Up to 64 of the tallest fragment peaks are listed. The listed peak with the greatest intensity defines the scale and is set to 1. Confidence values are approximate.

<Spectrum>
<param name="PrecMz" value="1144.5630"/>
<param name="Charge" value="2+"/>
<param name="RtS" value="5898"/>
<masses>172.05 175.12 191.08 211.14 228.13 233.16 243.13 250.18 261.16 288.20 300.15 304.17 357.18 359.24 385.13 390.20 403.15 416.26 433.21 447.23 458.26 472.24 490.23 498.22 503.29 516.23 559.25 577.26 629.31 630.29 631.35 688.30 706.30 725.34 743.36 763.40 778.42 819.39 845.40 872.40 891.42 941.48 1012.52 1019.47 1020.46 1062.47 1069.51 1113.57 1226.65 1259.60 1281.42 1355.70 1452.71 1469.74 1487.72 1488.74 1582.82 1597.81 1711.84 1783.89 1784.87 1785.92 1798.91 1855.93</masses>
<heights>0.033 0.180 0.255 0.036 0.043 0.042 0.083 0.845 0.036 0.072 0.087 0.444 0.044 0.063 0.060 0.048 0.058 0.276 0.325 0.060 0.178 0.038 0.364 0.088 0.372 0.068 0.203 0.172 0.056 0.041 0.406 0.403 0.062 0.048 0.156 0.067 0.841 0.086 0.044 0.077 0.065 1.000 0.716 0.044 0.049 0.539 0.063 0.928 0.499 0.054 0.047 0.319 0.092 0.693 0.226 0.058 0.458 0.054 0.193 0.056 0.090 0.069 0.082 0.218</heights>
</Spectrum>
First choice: [Carbamyl]-FLEGSELNELTAYFQSGALR, highly likely, 90%
PTMs: carbamylation on the N-terminus
Intensity explained: 79%
Bond coverage: 19 of 19
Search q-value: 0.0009
Source protein: Phycobiliprotein ApcE (apcE, Q55544)
Protein's organism: Synechocystis sp.
Observed mass: 2287.111 Da
Residues whose order the peaks leave open: none
Labelled peaks: {"y1": 175.12, "y2": 288.20, "y3": 359.24, "y4": 416.26, "y5": 503.29, "y6": 631.35, "y7": 778.42, "y8": 941.48, "y9": 1012.52, "y10": 1113.57, "y11": 1226.65, "y12": 1355.70, "y13": 1469.74, "y14": 1582.82, "y15": 1711.84, "y16": 1798.91, "y17": 1855.93, "b1": 191.08, "b2": 304.17, "b3": 433.21, "b4": 490.23, "b5": 577.26, "b6": 706.30, "b7": 819.39, "b9": 1062.47, "y13-NH3": 1452.71, "b5-H2O": 559.25, "b6-H2O": 688.30, "internal LN": 228.13, "internal LE": 243.13, "internal LEG": 300.15, "internal ELN": 357.18, "internal EGSE": 403.15}

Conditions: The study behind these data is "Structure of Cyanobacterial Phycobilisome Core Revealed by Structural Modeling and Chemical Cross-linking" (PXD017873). Biological source: Synechocystis sp. PCC 6803 substr. GT-S. The study aims to model the structure of the cyanobacterial phycobilisome core and its coupling to the photosystems. Isolated phycobilisome core preparations were cross-linked with an isotope-coded cross-linker, and the cross-links were identified by mass spectrometry. The cross-link restraints were combined with homology modeling. Sample conditions: treatment: BS3 chemical cross-linking. The protease here was trypsin. The instrument was Q Exactive HF.